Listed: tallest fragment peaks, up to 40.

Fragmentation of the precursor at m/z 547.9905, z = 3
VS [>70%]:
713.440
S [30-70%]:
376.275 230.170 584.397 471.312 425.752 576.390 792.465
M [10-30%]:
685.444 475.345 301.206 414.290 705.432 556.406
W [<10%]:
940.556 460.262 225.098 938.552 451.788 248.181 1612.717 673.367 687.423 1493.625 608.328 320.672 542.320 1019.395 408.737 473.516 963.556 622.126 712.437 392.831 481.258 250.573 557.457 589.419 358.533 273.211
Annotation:
* 376.275 = y1
* 475.345 = y2
* 576.390 = y3
* 705.432 = y4
* 792.465 = y5
* 301.206 = b1
* 414.290 = b2
* 471.312 = b3
* 584.397 = b4
* 713.440 = b5
* 425.752 = b6++
* 687.423 = y4-H2O
* 460.262 = b7-H2O++
* 273.211 = a1
* 685.444 = a5
* 542.320 = prec-NH3+++
* 225.098 = internal HS
* 230.170 = cleaved tag
Suggested sequence: (+229.16)-ALGLEHSETVK(+229.16) (confident)
Cleavages seen: 10 of 10; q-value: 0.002; Protein match: Thioredoxin domain-containing protein 5 (TXNDC5, Q8NBS9); Organism: Homo sapiens; Precursor neutral mass: 1640.950 Da; Stretches of unproven order: none

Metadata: The material is from Homo sapiens. Conditions of this sample: material: lung tissue; clinical group: never-smoker lung adenocarcinoma without EGFR or ALK alteration; extract: tryptic peptides, high-pH reversed-phase fraction, global proteome; fraction: 12. The enzyme used for digestion was trypsin. Precursors were fragmented using HCD; instrument: Q Exactive.